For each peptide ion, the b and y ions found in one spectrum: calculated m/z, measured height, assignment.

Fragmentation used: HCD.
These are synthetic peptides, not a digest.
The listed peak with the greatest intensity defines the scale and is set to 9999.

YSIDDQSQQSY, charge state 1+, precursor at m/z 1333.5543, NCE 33
```text
182.081[2451] = y1
251.103[5561] = b2
269.113[3908] = y2
364.187[864] = b3
397.172[3501] = y3
479.214[7133] = b4
525.230[1842] = y4
594.241[9999] = b5
722.299[6669] = b6
809.331[5541] = b7
937.390[3796] = b8
1065.448[2189] = b9
1152.480[1105] = b10
```

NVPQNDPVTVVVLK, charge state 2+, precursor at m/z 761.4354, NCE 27
```text
147.113[173] = y1
214.119[346] = b2
260.197[176] = y2
311.171[61] = b3
359.265[138] = y3
458.334[146] = y4
606.353[122] = y11 2+
654.880[9999] = y12 2+
658.450[100] = y6
704.414[99] = y13 2+
854.571[768] = y8
965.469[45] = b9
969.598[234] = y9
1064.537[106] = b10
1083.641[608] = y10
1211.699[85] = y11
1308.752[1019] = y12
```

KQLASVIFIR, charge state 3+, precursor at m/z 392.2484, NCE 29
```text
175.119[2301] = y1
274.681[509] = y4 2+
288.203[2243] = y2
370.245[175] = b3
435.271[9999] = y3
441.282[615] = b4
528.314[1858] = b5
548.355[4824] = y4
627.382[2434] = b6
647.424[161] = y5
```

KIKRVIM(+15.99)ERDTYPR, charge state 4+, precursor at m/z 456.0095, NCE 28
```text
136.589[51] = y2 2+
175.119[233] = y1
242.186[177] = b2
263.695[138] = b4 2+
272.172[652] = y2
313.229[43] = b5 2+
369.771[75] = b6 2+
390.910[107] = b9 3+
399.529[50] = y9 3+
404.209[429] = y6 2+
429.252[888] = b10 3+
435.235[238] = y3
462.934[62] = b11 3+
468.730[118] = y7 2+
484.586[289] = y11 3+
507.810[79] = b8 2+
517.289[233] = b12 3+
527.284[5810] = y12 3+
536.283[455] = y4
542.248[181] = y8 2+
564.979[9999] = y13 3+
598.790[86] = y9 2+
648.324[108] = y10 2+
651.310[82] = y5
775.430[79] = b12 2+
```

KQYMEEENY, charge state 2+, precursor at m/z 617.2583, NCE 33
```text
182.081[9999] = y1
257.161[2461] = b2
296.124[3603] = y2
340.657[154] = b5 2+
420.224[3977] = b3
425.167[359] = y3
469.700[72] = b7 2+
551.265[4245] = b4
680.307[4780] = b5
683.252[125] = y5
809.350[4736] = b6
938.392[3108] = b7
1052.435[1797] = b8
```

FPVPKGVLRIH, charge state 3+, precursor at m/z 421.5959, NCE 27
```text
156.077[517] = y1
245.128[781] = b2
269.161[87] = y2
269.677[56] = y4 2+
285.176[36] = b5 2+
319.211[55] = y5 2+
344.197[228] = b3
347.722[235] = y6 2+
363.221[29] = b7 2+
411.769[837] = y7 2+
425.262[226] = y3
441.250[24] = b4
460.295[9999] = y8 2+
497.813[156] = b9 2+
509.830[1891] = y9 2+
538.346[599] = y4
554.355[56] = b10 2+
558.356[2817] = y10 2+
569.345[30] = b5
626.366[27] = b6
637.414[142] = y5
694.436[1483] = y6
725.434[15] = b7
822.531[270] = y7
919.584[739] = y8
```

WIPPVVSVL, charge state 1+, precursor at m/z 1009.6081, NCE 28
```text
132.102[14] = y1
300.171[222] = b2
397.223[37] = b3
494.276[33] = b4
593.345[71] = b5
613.392[183] = y6
692.413[483] = b6
710.445[9999] = y7
779.445[114] = b7
823.529[26] = y8
878.513[243] = b8
```

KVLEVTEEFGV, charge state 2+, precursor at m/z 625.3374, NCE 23
```text
118.086[1764] = y1
175.108[7470] = y2
228.171[274] = b2
322.176[4096] = y3
341.255[1071] = b3
400.232[101] = b7 2+
451.219[726] = y4
464.753[1066] = b8 2+
470.297[1454] = b4
538.287[926] = b9 2+
566.798[1755] = b10 2+
569.366[5190] = b5
580.261[638] = y5
670.413[1310] = b6
681.309[2824] = y6
780.377[999] = y7
799.456[1880] = b7
909.420[671] = y8
928.499[9696] = b8
1022.504[354] = y9
1075.567[9999] = b9
1132.589[4545] = b10
```

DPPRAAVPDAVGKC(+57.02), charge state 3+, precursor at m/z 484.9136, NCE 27
```text
179.048[785] = y1
213.087[1581] = b2
232.120[121] = y4 2+
233.624[16] = b4 2+
267.639[61] = y5 2+
269.143[90] = b5 2+
304.661[1217] = b6 2+
307.143[305] = y2
310.140[14] = b3
354.195[1410] = b7 2+
364.165[2064] = y3
373.679[9999] = y7 2+
402.722[270] = b8 2+
423.213[134] = y8 2+
460.235[157] = b9 2+
463.233[995] = y4
466.241[13] = b4
495.754[250] = b10 2+
534.270[1382] = y5
537.278[57] = b5
545.288[20] = b11 2+
572.301[40] = y11 2+
608.315[1482] = b6
620.827[1219] = y12 2+
649.297[1317] = y6
669.353[12] = y13 2+
707.383[3056] = b7
746.350[1877] = y7
804.436[110] = b8
845.419[36] = y8
919.463[152] = b9
990.500[161] = b10
```